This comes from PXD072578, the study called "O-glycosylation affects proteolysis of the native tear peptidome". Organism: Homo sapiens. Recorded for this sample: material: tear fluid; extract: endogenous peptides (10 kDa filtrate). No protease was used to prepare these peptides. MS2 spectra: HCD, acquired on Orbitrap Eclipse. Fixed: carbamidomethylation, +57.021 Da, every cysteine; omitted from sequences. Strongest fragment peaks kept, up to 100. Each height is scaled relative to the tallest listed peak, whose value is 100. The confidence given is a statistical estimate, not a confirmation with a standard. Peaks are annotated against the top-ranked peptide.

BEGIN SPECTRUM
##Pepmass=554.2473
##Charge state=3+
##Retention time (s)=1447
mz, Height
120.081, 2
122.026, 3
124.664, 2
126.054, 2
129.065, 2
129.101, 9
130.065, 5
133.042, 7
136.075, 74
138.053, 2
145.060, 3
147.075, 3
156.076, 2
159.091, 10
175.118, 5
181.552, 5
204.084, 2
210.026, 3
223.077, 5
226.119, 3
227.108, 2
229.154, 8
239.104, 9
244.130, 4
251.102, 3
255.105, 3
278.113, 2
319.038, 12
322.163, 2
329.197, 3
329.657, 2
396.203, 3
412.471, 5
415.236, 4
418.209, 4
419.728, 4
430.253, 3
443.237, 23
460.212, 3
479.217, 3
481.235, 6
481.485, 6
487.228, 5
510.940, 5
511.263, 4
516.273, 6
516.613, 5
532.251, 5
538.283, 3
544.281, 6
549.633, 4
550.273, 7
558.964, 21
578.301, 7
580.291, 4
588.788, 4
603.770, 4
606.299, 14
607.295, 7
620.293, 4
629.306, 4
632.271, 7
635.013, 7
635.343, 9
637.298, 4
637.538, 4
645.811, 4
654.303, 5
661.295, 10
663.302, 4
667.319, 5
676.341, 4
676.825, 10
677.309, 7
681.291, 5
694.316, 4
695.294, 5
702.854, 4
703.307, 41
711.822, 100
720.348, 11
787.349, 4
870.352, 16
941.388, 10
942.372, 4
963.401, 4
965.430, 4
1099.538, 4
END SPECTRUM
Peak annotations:
y2 +YG: 239.104
y8: 870.352
y9 +A: 941.388
b3 +RAT: 329.197
b4 +N: 443.237
b5 +Y: 606.299
b6 +N: 720.348
b12^2: 654.303
b13^2 +D: 711.822
y6-17: 681.291
b6-17: 703.307
a5: 578.301
internal-AG: 129.065
internal-NY: 278.113
internal-DRST: 460.212
imm(Y): 136.075
Leading candidate: RATNYNAGDRSTDYG
Confidence: 0.99
Competing matches: none
PTMs: none
Calculated mass: 1659.7237 Da
Precursor error: -2.2 ppm
Explained intensity: 48%
Cleavages seen: 7 of 14
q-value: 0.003
From protein: Lysozyme C (LYZ, P61626)
Residues whose order the peaks leave open: R1-T3, G8-T12, Y14-G15